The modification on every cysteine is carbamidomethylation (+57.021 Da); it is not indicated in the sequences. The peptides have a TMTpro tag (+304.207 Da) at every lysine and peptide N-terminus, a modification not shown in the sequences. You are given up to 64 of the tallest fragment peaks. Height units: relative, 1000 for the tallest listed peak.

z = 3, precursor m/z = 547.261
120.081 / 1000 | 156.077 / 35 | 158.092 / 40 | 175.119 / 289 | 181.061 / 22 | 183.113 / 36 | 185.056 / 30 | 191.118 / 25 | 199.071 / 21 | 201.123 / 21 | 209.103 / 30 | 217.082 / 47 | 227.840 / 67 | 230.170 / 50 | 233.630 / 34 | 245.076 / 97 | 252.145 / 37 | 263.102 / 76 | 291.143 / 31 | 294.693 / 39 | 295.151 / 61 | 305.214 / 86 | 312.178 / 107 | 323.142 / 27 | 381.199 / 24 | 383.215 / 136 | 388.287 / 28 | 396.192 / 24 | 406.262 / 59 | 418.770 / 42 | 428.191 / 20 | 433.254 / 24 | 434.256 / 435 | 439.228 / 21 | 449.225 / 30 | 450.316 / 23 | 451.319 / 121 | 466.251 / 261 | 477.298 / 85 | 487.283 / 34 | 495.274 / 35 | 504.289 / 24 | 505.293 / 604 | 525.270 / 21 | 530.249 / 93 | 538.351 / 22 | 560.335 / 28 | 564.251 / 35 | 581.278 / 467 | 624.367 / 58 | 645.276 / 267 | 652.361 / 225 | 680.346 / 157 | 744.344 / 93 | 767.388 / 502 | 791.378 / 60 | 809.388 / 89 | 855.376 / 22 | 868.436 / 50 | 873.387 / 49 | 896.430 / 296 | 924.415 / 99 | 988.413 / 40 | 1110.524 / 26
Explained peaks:
175.119,y1 +R
312.178,y2 +H
383.215,y3 +A
530.249,y4 +M[+15.9949]
645.276,y5 +D
323.142,y5^2+
744.344,y6 +V
873.387,y7 +E
988.413,y8 +D
434.256,b1 +E
505.293,b2 +A
652.361,b3 +F
767.388,b4 +D
896.430,b5 +E
1110.524,b7 +VD
158.092,y1-17
295.151,y2-17
466.251,y4-64
581.278,y5-64
291.143,y5-64^2+
680.346,y6-64
809.388,y7-64
855.376,y7-18
428.191,y7-18^2+
924.415,y8-64
487.283,b2-18
406.262,a1
477.298,a2
624.367,a3
868.436,a5
209.103,int. AH
217.082,int. DE-28
245.076,int. DE
263.102,int. FD
120.081,imm F
305.214,cleaved tag
Candidates:
* EAFDEVDM[+15.9949]AHR, high, 99%
Mods: oxidation on M8; Formula: C63[13C]7H107N17[15N]2O24S; Intensity explained: 86%; Source protein: ADP-ribosylhydrolase ARH3 (ADPRS, Q9NX46)

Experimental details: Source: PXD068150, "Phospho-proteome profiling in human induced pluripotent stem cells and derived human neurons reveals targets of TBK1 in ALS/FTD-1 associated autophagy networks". The analysed material came from Homo sapiens. Cell pellets lysed in guanidine HCl, reduced, alkylated, LysC/trypsin digested, TMTpro 18-plex labelled and pooled; TiO2 phosphopeptide enrichment with flow-through kept; high-pH reversed-phase fractionation; Orbitrap LC-MS/MS with HCD MS2. The sample: method: TMTpro 18-plex, Orbitrap HCD MS2. Peptides were produced with trypsin as the protease. Ion dissociation was performed by HCD.